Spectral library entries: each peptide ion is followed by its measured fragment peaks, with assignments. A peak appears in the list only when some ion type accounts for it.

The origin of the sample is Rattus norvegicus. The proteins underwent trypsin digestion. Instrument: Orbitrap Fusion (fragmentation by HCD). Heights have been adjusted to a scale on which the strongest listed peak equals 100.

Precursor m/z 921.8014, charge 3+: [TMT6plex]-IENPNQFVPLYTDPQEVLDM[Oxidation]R
```text
120.081 = 35 = imm(F)
136.076 = 8 = imm(Y)
158.092 = 5 = y1-NH3
175.119 = 15 = y1
230.170 = 22 = whole tag
258.156 = 43 = y2-CH4SO
315.260 = 7 = a1
322.154 = 12 = y2
340.162 = 9 = PNQ internal
343.255 = 12 = b1
355.162 = 12 = PQE internal
374.208 = 5 = PLY internal
444.303 = 4 = a2
454.230 = 7 = PQEV internal
472.297 = 30 = b2
558.346 = 11 = a3
569.315 = 5 = b3-NH3
585.336 = 8 = y5-CH4SO
586.341 = 100 = b3
590.283 = 5 = PLYTD internal
682.340 = 3 = PQEVLD internal
683.394 = 4 = b4
714.378 = 4 = y6-CH4SO
769.440 = 5 = a5
797.436 = 28 = b5
897.500 = 14 = a6
908.469 = 4 = b6-NH3
925.495 = 36 = b6
939.489 = 83 = y8-CH4SO
1003.487 = 12 = y8
1044.568 = 8 = a7
1055.530 = 4 = b7-NH3
1072.563 = 17 = b7
1155.562 = 5 = y10-CH4SO
1171.631 = 7 = b8
1318.627 = 5 = y11-CH4SO
1528.763 = 10 = y13-CH4SO
```
Probability: 0.99

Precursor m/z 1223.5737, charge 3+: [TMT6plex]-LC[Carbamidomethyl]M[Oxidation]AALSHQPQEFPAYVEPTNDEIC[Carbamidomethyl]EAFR
```text
120.081 = 13 = imm(F)
136.076 = 10 = imm(Y)
158.092 = 6 = y1-NH3
175.119 = 26 = y1
230.170 = 45 = whole tag
305.161 = 7 = y2-NH3
315.259 = 18 = a1
322.188 = 7 = y2
331.125 = 7 = TND internal
332.161 = 23 = PAY internal
337.151 = 20 = PQE-H2O internal
343.255 = 34 = b1
353.157 = 14 = SHQ internal
355.161 = 50 = PQE internal
359.120 = 8 = NDE internal
361.118 = 17 = C[Carbamidomethyl]EA internal
376.198 = 6 = y3-NH3
393.225 = 24 = y3
403.165 = 7 = EIC[Carbamidomethyl] internal
405.177 = 8 = QEF internal
428.178 = 17 = PTND internal
431.229 = 6 = PAYV internal
475.291 = 12 = a2
502.230 = 13 = PQEF internal
503.285 = 30 = b2
522.267 = 7 = y4
557.220 = 17 = PTNDE internal
560.270 = 6 = PAYVE internal
586.323 = 23 = b3-CH4SO
629.319 = 9 = b9^2+
650.320 = 17 = b3
657.360 = 56 = b4-CH4SO
670.308 = 6 = PTNDEI internal
682.298 = 11 = y5
693.364 = 6 = a4
721.358 = 25 = b4
728.397 = 100 = b5-CH4SO
792.395 = 42 = b5
795.382 = 17 = y6
841.480 = 63 = b6-CH4SO
877.484 = 5 = a6
905.478 = 26 = b6
906.415 = 5 = y7-H2O
924.424 = 39 = y7
928.512 = 66 = b7-CH4SO
974.500 = 11 = b7-H2O
992.510 = 30 = b7
1039.450 = 5 = y8
1065.570 = 10 = b8-CH4SO
1129.569 = 6 = b8
1136.466 = 6 = y9-NH3
1193.629 = 12 = b9-CH4SO
1351.593 = 20 = y11
```
Probability: 0.99

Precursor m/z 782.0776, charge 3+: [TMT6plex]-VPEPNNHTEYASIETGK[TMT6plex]
```text
136.075 = 6 = imm(Y)
184.108 = 3 = PN-CO internal
199.108 = 6 = PE-CO internal
211.119 = 3 = HT-CO internal
212.103 = 12 = PN internal
221.103 = 3 = HT-H2O internal
224.114 = 3 = NH-CO internal
227.103 = 6 = PE internal
230.170 = 100 = whole tag
231.097 = 4 = TE internal
239.114 = 8 = HT internal
252.109 = 5 = NH internal
301.244 = 41 = a1
324.155 = 3 = PEP internal
326.146 = 18 = PNN internal
329.238 = 65 = b1
376.276 = 15 = y1
426.291 = 3 = b2
433.297 = 24 = y2
438.197 = 3 = PEPN internal
463.205 = 3 = PNNH internal
500.756 = 8 = b7-NH3^2+
509.269 = 11 = b7^2+
527.339 = 11 = a3
534.345 = 27 = y3
550.788 = 15 = b8-H2O^2+
551.282 = 6 = b8-NH3^2+
552.241 = 6 = PEPNN internal
555.334 = 53 = b3
559.794 = 13 = b8^2+
615.308 = 10 = b9-H2O^2+
624.314 = 9 = b9^2+
645.376 = 5 = y4-H2O
663.388 = 27 = y4
689.298 = 2 = PEPNNH internal
738.434 = 4 = a5
766.429 = 13 = b5
776.471 = 13 = y5
852.476 = 11 = a6
863.446 = 4 = b6-NH3
863.502 = 19 = y6
880.471 = 41 = b6
934.540 = 12 = y7
1017.530 = 3 = b7
1097.600 = 9 = y8
1226.645 = 7 = y9
1327.689 = 3 = y10
```
Probability: 0.99